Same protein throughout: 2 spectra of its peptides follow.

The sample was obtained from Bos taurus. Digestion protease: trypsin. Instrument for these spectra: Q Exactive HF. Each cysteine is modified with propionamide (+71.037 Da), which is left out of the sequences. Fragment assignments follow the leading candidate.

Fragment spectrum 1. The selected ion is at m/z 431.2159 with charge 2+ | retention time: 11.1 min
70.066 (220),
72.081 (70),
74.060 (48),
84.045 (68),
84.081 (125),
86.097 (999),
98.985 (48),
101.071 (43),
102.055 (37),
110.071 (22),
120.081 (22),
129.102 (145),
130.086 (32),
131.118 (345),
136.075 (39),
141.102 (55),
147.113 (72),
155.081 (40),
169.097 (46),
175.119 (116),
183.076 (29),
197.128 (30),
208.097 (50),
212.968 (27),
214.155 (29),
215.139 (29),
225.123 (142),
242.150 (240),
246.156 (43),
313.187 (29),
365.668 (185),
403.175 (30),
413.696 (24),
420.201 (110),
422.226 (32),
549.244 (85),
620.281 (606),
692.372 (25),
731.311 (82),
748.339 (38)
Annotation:
imm. E-H2O 84.045
imm. L/I 86.097
imm. Q 101.071
imm. E 102.055
y1+ 175.119
a2+ 214.155
b2-NH3+ 225.123
b2+ 242.150
y2+ 246.156
b3+ 313.187
y6-H2O++ 365.668
y3-NH3+ 403.175
y3+ 420.201
y4+ 549.244
y5+ 620.281
y6-NH3+ 731.311
y6+ 748.339
First choice: LQAECAR (high, 99%)

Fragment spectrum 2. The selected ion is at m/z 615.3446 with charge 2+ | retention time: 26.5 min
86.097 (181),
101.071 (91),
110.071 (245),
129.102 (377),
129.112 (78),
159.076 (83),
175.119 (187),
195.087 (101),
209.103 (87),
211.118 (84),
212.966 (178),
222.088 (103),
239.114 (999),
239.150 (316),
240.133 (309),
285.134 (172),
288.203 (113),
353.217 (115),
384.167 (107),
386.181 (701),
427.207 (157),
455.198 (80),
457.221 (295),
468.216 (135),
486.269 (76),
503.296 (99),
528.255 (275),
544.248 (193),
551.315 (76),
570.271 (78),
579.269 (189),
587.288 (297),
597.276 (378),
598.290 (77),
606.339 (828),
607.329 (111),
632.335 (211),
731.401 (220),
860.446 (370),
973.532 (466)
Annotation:
imm. L/I 86.097
a1+ 101.071
imm. R 129.112
y1+ 175.119
b2-H2O+ 239.150
b2-NH3+ 240.133
y2+ 288.203
b3-NH3+ 353.217
y4-NH3+ 486.269
y4+ 503.296
y9++ 551.315
prec-H2O++ 606.339
y5+ 632.335
y6+ 731.401
y7+ 860.446
y8+ 973.532
First choice: QKLEVEQSLR (high, 99%)

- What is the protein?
  Plasmalemma vesicle associated protein (PLVAP, Q3ZC85).

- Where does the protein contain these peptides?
  QKLEVEQSLR (307-316), LQAECAR (336-342).

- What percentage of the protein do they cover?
  Out of 442 residues, 17; that is 4%.